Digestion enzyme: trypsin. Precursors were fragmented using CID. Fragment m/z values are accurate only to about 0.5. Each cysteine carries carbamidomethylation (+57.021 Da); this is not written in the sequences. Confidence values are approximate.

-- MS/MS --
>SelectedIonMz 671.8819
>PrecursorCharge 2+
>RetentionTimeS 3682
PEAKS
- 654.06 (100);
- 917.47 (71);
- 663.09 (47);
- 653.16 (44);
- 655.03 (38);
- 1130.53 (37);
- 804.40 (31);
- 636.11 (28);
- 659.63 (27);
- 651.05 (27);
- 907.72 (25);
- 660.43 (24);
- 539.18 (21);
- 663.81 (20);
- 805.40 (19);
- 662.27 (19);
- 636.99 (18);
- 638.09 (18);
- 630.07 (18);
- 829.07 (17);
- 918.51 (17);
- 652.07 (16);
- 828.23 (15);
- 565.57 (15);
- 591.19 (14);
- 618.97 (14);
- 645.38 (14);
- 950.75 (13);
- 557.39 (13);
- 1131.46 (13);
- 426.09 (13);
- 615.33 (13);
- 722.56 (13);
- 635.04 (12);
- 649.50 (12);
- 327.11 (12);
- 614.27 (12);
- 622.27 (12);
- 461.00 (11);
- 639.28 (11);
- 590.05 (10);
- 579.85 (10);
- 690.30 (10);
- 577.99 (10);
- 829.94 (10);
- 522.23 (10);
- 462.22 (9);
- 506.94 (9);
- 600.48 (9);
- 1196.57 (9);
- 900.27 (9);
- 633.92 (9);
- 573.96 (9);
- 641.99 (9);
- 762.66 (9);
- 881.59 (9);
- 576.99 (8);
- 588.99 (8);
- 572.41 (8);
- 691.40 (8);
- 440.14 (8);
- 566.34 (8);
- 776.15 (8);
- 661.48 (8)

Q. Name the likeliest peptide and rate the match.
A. {"LVNVLNVEDLSK": "99%"}

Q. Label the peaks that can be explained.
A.
* 327.11 = b3+
* 426.09 = b4+
* 522.23 = b5-NH3+
* 539.18 = b5+
* 591.19 = y5+
* 615.33 = y11++
* 653.16 = b6+
* 663.09 = precursor-H2O++
* 690.30 = y6+
* 804.40 = y7+
* 805.40 = y7+ 13C
* 881.59 = b8+
* 917.47 = y8+
* 918.51 = y8+ 13C
* 1130.53 = y10+
* 1131.46 = y10+ 13C
* 1196.57 = b11+

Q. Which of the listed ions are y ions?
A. y5, y6, y7, y8, y10 and y11.